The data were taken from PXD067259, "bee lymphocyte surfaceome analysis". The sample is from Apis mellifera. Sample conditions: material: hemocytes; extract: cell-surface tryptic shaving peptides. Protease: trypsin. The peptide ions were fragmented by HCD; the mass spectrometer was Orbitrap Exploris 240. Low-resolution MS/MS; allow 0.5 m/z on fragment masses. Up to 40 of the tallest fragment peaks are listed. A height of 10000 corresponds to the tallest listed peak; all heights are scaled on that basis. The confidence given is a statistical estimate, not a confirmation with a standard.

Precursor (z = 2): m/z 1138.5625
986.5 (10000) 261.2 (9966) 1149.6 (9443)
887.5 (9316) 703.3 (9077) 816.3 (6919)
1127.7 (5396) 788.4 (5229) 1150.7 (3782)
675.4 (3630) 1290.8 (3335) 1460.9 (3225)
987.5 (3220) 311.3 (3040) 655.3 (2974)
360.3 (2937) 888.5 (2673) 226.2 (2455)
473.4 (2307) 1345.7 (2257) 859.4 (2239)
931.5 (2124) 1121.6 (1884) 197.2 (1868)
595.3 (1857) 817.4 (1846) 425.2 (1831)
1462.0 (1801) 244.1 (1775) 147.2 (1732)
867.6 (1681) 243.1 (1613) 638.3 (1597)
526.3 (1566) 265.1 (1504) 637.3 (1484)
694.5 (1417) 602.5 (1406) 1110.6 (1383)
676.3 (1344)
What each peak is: y1 at 147.2 | y2-H2O at 243.1 | y2-NH3 at 244.1 | y2 at 261.2 | a2 at 265.1 | y3 at 360.3 | y4 at 473.4 | y5 at 602.5 | a6 at 675.4 | b6 at 703.3 | a7 at 788.4 | b7 at 816.3 | a8 at 859.4 | b8 at 887.5 | b8 isotope at 888.5 | y8 at 931.5 | b9 at 986.5 | b9 isotope at 987.5 | y10-NH3 at 1110.6 | a10 at 1121.6 | y10 at 1127.7 | b10 at 1149.6 | b10 isotope at 1150.7 | y11 at 1290.8 | b12 at 1345.7 | y13 at 1460.9 | y13 isotope at 1462.0
Peptide call: YETGDHLAVYPVNNTELVNK
Probability: 98%
Modified residues: none; Backbone bonds with an ion: 11 of 19; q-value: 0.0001; Source protein: NADPH--cytochrome P450 reductase (LOC724870, A0A7M7H363); Location: 334-353; Species: Apis mellifera